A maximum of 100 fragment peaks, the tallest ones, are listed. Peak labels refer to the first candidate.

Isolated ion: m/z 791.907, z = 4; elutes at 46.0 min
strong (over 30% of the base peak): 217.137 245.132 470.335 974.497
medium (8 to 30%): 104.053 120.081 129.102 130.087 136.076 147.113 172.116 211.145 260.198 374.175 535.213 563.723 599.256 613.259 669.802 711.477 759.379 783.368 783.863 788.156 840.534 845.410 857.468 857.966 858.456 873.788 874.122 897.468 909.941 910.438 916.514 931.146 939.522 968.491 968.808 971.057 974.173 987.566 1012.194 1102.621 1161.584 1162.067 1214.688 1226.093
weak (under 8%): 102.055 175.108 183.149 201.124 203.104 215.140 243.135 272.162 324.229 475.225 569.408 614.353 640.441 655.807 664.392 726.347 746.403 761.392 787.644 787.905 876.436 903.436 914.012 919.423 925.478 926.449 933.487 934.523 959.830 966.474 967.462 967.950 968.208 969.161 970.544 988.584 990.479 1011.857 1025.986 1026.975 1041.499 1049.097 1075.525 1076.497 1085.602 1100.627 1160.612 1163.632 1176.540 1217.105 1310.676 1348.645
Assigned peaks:
ion	m/z
E immonium	102.055
M immonium	104.053
F immonium	120.081
y1-H2O	129.102
y1-NH3	130.087
y1	147.113
internal PL-CO	183.149
internal PL	211.145
internal LE-CO	215.140
a2	217.137
internal LE	243.135
b2	245.132
y2	260.198
internal PLI	324.229
b3	374.175
y4	470.335
b4	475.225
y5	569.408
y6	640.441
y12²⁺	664.392
y7	711.477
p-NH3⁴⁺	787.644
y8	840.534
b8	845.410
y16²⁺	857.468
y16²⁺ isotope	857.966
y25³⁺	873.788
y25³⁺ isotope	874.122
y26³⁺	897.468
y17²⁺	914.012
y27³⁺	931.146
y18²⁺	970.544
y28³⁺	974.173
y29³⁺	1011.857
y29³⁺ isotope	1012.194
y10-NH3	1085.602
y10	1102.621
y22²⁺	1160.612
Rank 1: MLETAGEIADGVLINASNPKDFEAAVPLIK with a potassium ion in place of a proton (+37.956 Da) (unlocalised) (highly likely)
Source protein: 5,10-methylenetetrahydromethanopterin reductase (mer, Q6M159) | Residues: 155-184 | Observed mass: 3163.599 Da

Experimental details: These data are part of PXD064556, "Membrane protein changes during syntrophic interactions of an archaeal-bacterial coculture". The study covers Nitratidesulfovibrio vulgaris str. Hildenborough and Methanococcus maripaludis S2. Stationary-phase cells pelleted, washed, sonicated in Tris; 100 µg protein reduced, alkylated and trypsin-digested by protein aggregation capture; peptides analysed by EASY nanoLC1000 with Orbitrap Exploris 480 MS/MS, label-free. Peptides were produced with trypsin as the protease. Instrument: Orbitrap Exploris 480; fragmentation: HCD.